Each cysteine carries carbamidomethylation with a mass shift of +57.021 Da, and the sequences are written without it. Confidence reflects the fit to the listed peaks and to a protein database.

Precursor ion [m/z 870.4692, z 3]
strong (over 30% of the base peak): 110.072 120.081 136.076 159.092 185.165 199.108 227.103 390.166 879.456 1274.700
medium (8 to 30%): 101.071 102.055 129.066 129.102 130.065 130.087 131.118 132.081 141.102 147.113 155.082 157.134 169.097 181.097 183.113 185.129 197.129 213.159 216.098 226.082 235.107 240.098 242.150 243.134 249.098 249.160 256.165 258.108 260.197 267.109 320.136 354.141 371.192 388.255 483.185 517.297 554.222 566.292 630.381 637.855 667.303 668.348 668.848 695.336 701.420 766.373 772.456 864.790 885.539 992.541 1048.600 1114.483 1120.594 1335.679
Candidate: VISEHEAILQNTPEYIAAIEQIK
Reliability: confident, 99%
Not ruled out: none found
Mods: none | Formula: C117H189N29O38 | Monoisotopic mass: 2608.3748 Da | Precursor error: +4.2 ppm | Cleavages seen: 17 of 22 | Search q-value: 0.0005 | Neutral mass: 2608.386 Da
Marked peaks:
- imm. Q, 101.07
- imm. E, 102.06
- imm. H, 110.07
- y1-H2O, 129.10
- y1-NH3, 130.09
- imm. Y, 136.08
- y1, 147.11
- internal AI-CO, 157.13
- internal TP-H2O, 181.10
- internal AI, 185.13
- a2, 185.17
- internal TP, 199.11
- b2, 213.16
- internal NT, 216.10
- internal PE, 227.10
- internal EQ-H2O, 240.10
- internal LQ, 242.15
- internal IE, 243.13
- internal EH-H2O, 249.10
- internal IAA, 256.17
- internal EQ, 258.11
- y2, 260.20
- internal EH, 267.11
- internal SEH, 354.14
- internal IEQ, 371.19
- y3, 388.26
- internal PEY, 390.17
- internal SEHE, 483.19
- y4, 517.30
- b5, 566.29
- y5, 630.38
- y11^2, 637.86
- b12^2, 668.35
- b12^2 13C, 668.85
- b6, 695.34
- y6, 701.42
- b7, 766.37
- y7, 772.46
- precursor-NH3^3, 864.79
- b8, 879.46
- y8, 885.54
- b9, 992.54
- y9, 1048.60
- b10, 1120.59
- y11, 1274.70
- b12, 1335.68

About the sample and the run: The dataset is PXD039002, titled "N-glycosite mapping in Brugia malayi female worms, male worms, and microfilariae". The biological source of the sample is Brugia malayi. Conditions of this sample: material: microfilariae; time: microfilariae; treatment: PNGase F deglycosylation in 18O water; extract: total tryptic peptides (no enrichment). Proteins were cut into peptides with trypsin. Note that the data were acquired on Q Exactive with HCD fragmentation.